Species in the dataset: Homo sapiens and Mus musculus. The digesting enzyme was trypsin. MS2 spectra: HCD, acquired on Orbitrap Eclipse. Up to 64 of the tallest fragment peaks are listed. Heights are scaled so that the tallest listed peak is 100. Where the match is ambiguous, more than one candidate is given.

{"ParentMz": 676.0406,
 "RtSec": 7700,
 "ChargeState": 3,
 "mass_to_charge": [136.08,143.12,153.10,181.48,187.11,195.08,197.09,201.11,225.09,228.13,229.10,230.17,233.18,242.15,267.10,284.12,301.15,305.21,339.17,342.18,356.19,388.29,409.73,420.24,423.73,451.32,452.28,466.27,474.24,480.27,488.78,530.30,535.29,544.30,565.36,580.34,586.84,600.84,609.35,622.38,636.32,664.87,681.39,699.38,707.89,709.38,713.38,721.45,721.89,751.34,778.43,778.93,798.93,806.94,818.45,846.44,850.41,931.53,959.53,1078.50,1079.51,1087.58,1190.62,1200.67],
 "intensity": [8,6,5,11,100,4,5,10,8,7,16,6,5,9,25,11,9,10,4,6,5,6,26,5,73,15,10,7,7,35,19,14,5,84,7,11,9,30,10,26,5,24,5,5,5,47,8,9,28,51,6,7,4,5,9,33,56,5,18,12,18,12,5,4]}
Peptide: [TMTpro]-FQEHLQLQNLGINPA
Chance of being right: 0.99
Chemical formula: C85[13C]7H145N23[15N]2O26; Mass error: +1.6 ppm; Matched intensity: 58%; Backbone bonds with an ion: 13 of 14; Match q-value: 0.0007; Measured neutral mass: 2025.100 Da; Cleavage: one end was not made by the enzyme; Order not shown by the fragments: P14-A15
Identified fragments: 187.11 = y2, 228.13 = NL internal, 242.15 = LQ internal, 284.12 = y3-NH3, 301.15 = y3, 305.21 = tag ion, 356.19 = LQN internal, 423.73 = b4^2, 452.28 = b1, 480.27 = b5^2, 535.29 = b6-H2O^2, 544.30 = b6^2, 580.34 = b2, 600.84 = b7^2, 664.87 = b8^2, 681.39 = a3, 709.38 = b3, 713.38 = b9-NH3^2, 721.89 = b9^2, 778.43 = b10^2, 778.93 = b10^2 M+1, 806.94 = b11^2, 818.45 = a4, 846.44 = b4, 931.53 = a5, 959.53 = b5, 1087.58 = b6, 1200.67 = b7